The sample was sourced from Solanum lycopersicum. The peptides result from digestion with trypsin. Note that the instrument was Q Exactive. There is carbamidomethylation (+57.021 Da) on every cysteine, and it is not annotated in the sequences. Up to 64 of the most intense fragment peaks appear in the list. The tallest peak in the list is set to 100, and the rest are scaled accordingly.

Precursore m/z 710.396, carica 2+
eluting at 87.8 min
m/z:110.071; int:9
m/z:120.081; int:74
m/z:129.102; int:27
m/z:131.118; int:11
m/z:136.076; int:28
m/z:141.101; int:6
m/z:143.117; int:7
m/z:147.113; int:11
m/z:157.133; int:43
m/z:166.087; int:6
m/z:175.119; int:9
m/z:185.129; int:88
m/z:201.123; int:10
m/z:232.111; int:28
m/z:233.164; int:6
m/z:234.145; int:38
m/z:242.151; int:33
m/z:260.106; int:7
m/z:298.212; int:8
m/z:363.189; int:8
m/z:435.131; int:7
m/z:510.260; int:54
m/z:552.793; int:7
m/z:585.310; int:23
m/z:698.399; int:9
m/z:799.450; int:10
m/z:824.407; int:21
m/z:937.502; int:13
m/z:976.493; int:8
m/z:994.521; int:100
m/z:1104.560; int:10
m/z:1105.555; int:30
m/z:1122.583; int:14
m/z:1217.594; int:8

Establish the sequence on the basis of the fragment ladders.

The precursor m/z of 710.396 at charge 2+ translates to a neutral mass of 1418.777 Da.

Here is the y series, read from the C-terminus and starting from water plus a proton (19.018):
y1 147.113: +128.095 = K
y2 234.145: +87.032 = S
y3 363.189: +129.044 = E
y4 510.260: +147.071 = F
y? 824.407: +314.147 = perhaps Q + W (order unknown)
y? 937.502: +113.095 = L/I
y? 994.521: +57.019 = G
y? 1122.583: +128.062 = Q
What remains between the final y ion and the whole peptide (MH+)? 297.20 = a gap (residues unknown)

b ladder, starting at 1.007 for a proton, read from the N-terminus:
b2 185.129: +184.122 = perhaps A + L/I (order unknown)
b3 298.212: +113.083 = L/I

Result: [184.122]LQGL[314.147]FESK, incomplete where a mass is shown. Each L may be isoleucine.

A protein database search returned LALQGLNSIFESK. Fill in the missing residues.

LA weighs 184.121, for the gap of 184.122.
NSI weighs 314.159, for the gap of 314.147.
Its calculated mass is 1418.777 Da, and the precursor gives 1418.777.

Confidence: 99%
Ions assigned: 120.08 Imm-F, 129.10 y1-H2O, 147.11 y1, 157.13 a2, 185.13 b2, 201.12 internal SI, 234.15 y2, 242.15 internal LQ, 298.21 b3, 363.19 y3, 510.26 y4, 552.79 y10-H2O++, 824.41 y7, 937.50 y8, 994.52 y9, 1104.56 y10-H2O, 1105.56 y10-NH3, 1122.58 y10